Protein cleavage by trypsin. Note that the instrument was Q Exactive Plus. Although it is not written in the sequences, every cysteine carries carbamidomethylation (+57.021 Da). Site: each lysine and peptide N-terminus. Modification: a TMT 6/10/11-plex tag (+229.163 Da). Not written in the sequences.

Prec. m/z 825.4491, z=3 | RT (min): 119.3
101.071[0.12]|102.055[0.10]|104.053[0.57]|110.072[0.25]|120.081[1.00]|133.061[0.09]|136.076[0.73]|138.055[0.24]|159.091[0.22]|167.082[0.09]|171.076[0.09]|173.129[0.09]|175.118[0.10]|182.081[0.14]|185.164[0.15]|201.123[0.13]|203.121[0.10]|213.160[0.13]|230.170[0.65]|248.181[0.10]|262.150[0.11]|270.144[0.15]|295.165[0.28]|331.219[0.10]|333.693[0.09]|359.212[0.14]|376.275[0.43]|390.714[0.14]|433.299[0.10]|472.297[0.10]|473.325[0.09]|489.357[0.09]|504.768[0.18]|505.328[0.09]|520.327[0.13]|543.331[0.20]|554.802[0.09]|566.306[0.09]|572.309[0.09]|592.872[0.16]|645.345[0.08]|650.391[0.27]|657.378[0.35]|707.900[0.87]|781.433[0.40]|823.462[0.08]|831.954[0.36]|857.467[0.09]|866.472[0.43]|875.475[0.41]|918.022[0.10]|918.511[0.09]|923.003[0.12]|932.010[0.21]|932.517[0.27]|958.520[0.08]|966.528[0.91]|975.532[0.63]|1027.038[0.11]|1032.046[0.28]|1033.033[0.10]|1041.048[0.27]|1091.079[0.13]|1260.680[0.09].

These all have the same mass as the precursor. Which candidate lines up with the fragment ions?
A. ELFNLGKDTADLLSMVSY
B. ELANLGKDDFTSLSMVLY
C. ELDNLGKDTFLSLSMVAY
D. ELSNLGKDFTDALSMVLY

Answer: B (ELANLGKDDFTSLSMVLY).

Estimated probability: 0.99
Explained peaks: 182.08 -> y1, 295.17 -> y2, 359.21 -> b1, 472.30 -> b2, 543.33 -> b3, 657.38 -> b4, 592.87 -> b7(2+), 650.39 -> b8(2+), 707.90 -> b9(2+), 781.43 -> b10(2+), 831.95 -> b11(2+), 875.48 -> b12(2+), 932.01 -> b13(2+), 975.53 -> b14(2+), 1041.05 -> b15(2+), 866.47 -> b12-18(2+), 923.00 -> b13-18(2+), 966.53 -> b14-18(2+), 1032.05 -> b15-18(2+), 331.22 -> a1, 173.13 -> internal SL-28, 185.16 -> internal VL-28, 201.12 -> internal SL, 213.16 -> internal VL, 102.06 -> imm E, 104.05 -> imm M, 120.08 -> imm F, 136.08 -> imm Y, 230.17 -> cleaved tag, 932.52 -> b13(2+) 13C